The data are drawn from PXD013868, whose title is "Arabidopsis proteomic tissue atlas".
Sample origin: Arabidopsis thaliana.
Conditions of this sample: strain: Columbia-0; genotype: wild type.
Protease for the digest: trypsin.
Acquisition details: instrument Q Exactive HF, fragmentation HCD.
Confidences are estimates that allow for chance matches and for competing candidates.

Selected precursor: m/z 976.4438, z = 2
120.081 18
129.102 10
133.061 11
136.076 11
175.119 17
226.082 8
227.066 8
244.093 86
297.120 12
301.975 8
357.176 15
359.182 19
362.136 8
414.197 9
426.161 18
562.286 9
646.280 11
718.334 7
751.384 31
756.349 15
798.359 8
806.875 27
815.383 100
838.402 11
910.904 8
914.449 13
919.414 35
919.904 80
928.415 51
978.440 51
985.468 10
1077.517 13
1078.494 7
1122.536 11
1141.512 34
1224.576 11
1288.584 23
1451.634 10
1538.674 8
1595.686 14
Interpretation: DQIGSYFYYPSTAM[Oxidation]HR
Confidence: probable
Formula: C88H122N22O27S; Explained intensity: 59%; Backbone bonds with an ion: 10 of 15; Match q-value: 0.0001; Neutral mass: 1950.873 Da
Assigned peaks:
120.081 18 Imm-F
129.102 10 ?
133.061 11 ?
136.076 11 Imm-Y
175.119 17 y1
226.082 8 b2-H2O
227.066 8 b2-NH3
244.093 86 b2
297.120 12 ?
301.975 8 ?
357.176 15 b3
359.182 19 ?
362.136 8 ?
414.197 9 b4
426.161 18 ?
562.286 9 ?
646.280 11 b6-H2O
718.334 7 y6
751.384 31 y7-CH4SO
756.349 15 ?
798.359 8 y13++
806.875 27 ?
815.383 100 y7
838.402 11 ?
910.904 8 ?
914.449 13 y8-CH4SO
919.414 35 ?
919.904 80 ?
928.415 51 ?
978.440 51 y8
985.468 10 ?
1077.517 13 y9-CH4SO
1078.494 7 ?
1122.536 11 ?
1141.512 34 y9
1224.576 11 y10-CH4SO
1288.584 23 y10
1451.634 10 y11
1538.674 8 y12
1595.686 14 y13